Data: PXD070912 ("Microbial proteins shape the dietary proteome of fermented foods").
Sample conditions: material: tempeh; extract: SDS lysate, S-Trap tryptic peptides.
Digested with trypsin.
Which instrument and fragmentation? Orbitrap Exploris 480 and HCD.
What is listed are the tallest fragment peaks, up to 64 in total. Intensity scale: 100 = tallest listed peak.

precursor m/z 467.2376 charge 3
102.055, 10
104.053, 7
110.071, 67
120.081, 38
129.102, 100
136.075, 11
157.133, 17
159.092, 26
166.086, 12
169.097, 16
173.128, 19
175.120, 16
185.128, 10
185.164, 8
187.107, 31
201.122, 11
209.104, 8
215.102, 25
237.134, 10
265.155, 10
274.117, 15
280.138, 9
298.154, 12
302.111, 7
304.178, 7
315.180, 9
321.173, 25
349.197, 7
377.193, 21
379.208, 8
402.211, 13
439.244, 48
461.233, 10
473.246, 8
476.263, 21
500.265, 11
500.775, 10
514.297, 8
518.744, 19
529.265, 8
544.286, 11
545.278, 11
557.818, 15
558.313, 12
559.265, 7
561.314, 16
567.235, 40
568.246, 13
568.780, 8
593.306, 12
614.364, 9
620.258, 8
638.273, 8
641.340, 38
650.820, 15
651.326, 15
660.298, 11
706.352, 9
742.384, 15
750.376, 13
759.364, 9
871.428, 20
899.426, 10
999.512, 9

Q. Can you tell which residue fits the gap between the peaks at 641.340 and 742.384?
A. The spacing of 101.044 matches threonine (T), whose residue mass is 101.048.

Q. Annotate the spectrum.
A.
y1 166.09
y2 265.16
y3 402.21
y4 473.25
y5 544.29
y6 641.34
y6 2+ 321.17
y7 742.38
y8 871.43
y9 999.51
y9 2+ 500.27
y10 2+ 593.31
y11 2+ 650.82
b2 215.10
b6 759.36
b10-H2O 2+ 559.27
a2 187.11
precursor-H2O 3+ 461.23
internal AAH 280.14
internal PAAH 377.19
internal AAHV 379.21
internal PAAHV 476.26
immonium E 102.06
immonium H 110.07
immonium F 120.08
immonium W 159.09
y11 2+ M+1 651.33

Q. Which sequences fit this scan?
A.
- VDWKETPAAHVF	confident

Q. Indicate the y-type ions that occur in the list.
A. y1, y2, y3, y4, y5, y6, y7, y8, y9, y10 and y11.